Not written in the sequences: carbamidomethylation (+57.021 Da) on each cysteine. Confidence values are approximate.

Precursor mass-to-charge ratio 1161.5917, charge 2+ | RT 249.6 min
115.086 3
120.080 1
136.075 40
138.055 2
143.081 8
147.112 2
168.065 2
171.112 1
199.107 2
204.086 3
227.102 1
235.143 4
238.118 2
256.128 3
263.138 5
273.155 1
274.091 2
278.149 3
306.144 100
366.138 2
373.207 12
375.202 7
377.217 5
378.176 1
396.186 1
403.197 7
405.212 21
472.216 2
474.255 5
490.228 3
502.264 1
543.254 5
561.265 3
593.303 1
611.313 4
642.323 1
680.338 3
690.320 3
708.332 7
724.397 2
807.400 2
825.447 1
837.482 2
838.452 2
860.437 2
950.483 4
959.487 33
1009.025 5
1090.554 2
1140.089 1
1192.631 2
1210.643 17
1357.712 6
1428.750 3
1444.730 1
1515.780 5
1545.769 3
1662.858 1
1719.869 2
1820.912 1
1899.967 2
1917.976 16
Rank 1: (carb)-VYVPTGFSAFPFELLHTPEK (high, 99%)
PTMs: carbamylation on the N-terminus | Error: -1.9 ppm | Backbone bonds with an ion: 16 of 19
Interpreted peaks: [(115.09, "a1"), (120.08, "immonium F"), (136.08, "immonium Y"), (143.08, "b1"), (147.11, "y1"), (171.11, "PT-CO internal"), (199.11, "PT internal"), (227.10, "PE internal"), (235.14, "YV-CO internal"), (238.12, "PTG-H2O internal"), (256.13, "PTG internal"), (263.14, "YV internal"), (278.15, "a2"), (306.14, "b2"), (373.21, "y3"), (377.22, "a3"), (403.20, "PTGF internal"), (405.21, "b3"), (474.26, "y4"), (490.23, "PTGFS internal"), (502.26, "b4"), (561.27, "PTGFSA internal"), (593.30, "y5-H2O"), (611.31, "y5"), (642.32, "b6-H2O"), (724.40, "y6"), (807.40, "b7"), (837.48, "y7"), (860.44, "y15(2+)"), (950.48, "y17-H2O(2+)"), (959.49, "y17(2+)"), (1009.03, "y18(2+)"), (1090.55, "y19(2+)"), (1192.63, "y10-H2O"), (1210.64, "y10"), (1357.71, "y11"), (1428.75, "y12"), (1515.78, "y13"), (1662.86, "y14"), (1719.87, "y15"), (1820.91, "y16"), (1899.97, "y17-H2O"), (1917.98, "y17")]

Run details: organism=Homo sapiens. Protease: trypsin. Peptides were fragmented with HCD.